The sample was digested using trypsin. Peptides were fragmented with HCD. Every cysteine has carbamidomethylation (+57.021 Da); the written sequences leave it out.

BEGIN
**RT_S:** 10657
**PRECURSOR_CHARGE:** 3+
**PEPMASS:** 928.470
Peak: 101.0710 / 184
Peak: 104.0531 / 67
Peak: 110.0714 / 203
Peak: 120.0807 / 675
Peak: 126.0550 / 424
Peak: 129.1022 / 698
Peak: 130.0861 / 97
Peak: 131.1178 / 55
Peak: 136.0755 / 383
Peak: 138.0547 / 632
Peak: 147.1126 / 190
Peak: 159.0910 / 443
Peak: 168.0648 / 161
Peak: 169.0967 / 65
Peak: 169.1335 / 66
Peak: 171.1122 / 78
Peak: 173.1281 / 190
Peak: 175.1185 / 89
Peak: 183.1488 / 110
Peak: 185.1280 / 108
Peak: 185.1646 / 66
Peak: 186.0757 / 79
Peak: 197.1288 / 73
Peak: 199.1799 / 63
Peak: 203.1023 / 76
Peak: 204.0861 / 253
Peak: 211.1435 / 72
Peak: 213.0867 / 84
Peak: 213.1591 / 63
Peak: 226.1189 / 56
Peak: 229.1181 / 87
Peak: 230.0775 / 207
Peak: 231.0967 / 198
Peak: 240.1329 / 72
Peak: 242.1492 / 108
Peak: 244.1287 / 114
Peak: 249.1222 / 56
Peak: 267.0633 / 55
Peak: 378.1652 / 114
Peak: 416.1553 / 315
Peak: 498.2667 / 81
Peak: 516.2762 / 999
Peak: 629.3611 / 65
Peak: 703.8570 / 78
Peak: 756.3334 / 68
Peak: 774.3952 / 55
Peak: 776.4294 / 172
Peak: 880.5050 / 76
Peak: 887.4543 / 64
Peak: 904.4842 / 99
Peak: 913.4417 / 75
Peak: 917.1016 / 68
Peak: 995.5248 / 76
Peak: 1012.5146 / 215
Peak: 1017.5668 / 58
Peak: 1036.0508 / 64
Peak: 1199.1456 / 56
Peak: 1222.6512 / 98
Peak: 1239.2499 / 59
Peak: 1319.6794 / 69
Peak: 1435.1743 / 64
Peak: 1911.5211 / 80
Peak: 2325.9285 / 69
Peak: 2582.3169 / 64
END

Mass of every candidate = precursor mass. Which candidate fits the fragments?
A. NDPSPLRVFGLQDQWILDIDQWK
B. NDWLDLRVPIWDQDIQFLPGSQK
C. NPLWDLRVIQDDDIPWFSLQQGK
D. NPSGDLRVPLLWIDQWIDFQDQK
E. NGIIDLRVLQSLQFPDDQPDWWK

Best fit: B
How many b and y ions match? 2 for A, 11 for B, 1 for C, 1 for D and 1 for E.

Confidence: fairly high
Assignments: imm Q at 101.07 | imm F at 120.08 | y(1)-18 at 129.10 | y(1)-17 at 130.09 | y(1) at 147.11 | imm W at 159.09 | b(2) at 230.08 | b(3) at 416.16 | y(5)-18 at 498.27 | y(5) at 516.28 | y(6) at 629.36 | y(7) at 776.43 | y(8)-17 at 887.45 | y(8) at 904.48 | b(7) at 913.44 | b(8) at 1012.51 | y(9) at 1017.57 | b(10) at 1222.65